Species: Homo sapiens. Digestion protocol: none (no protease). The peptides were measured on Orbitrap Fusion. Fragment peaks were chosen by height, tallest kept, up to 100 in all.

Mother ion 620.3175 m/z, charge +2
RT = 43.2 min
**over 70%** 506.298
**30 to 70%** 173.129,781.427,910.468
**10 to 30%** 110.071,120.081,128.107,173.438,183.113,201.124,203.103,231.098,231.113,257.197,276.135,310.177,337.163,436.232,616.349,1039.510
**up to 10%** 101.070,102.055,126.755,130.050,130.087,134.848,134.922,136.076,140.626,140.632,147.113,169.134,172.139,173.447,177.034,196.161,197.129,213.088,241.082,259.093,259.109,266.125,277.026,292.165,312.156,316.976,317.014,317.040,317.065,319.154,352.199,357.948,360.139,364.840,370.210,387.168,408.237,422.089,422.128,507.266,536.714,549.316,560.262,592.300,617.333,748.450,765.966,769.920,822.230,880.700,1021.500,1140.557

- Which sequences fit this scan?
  {"VTEEFQPVYK": "confident, 99%"}

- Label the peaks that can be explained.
  y4 506.30, y7 910.47, a2 173.13, y6 781.43, y8 1039.51, y2 310.18, internal TE 231.10, b2-18 183.11, internal FQ 276.14, b2 201.12, internal TE-28 203.10, Imm-F 120.08, y9 1140.56, y1 147.11, y8-18 1021.50, Imm-Y 136.08, internal EE 259.09, y5-17 617.33, Imm-E 102.06, b3-18 312.16, internal PV 197.13, internal TE-18 213.09, Imm-Q 101.07, y2-18 292.17, internal TEE 360.14, internal EE-18 241.08, internal PV-28 169.13, y1-17 130.09

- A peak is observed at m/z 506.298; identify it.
  m/z 506.298, ion y4, the last 4 residues (PVYK), charge 1+.

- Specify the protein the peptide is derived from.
  Integrin beta-1 (ITGB1, P05556), residues 337 to 346.

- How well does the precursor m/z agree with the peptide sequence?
  Computed m/z 620.3164, giving +1.7 ppm error.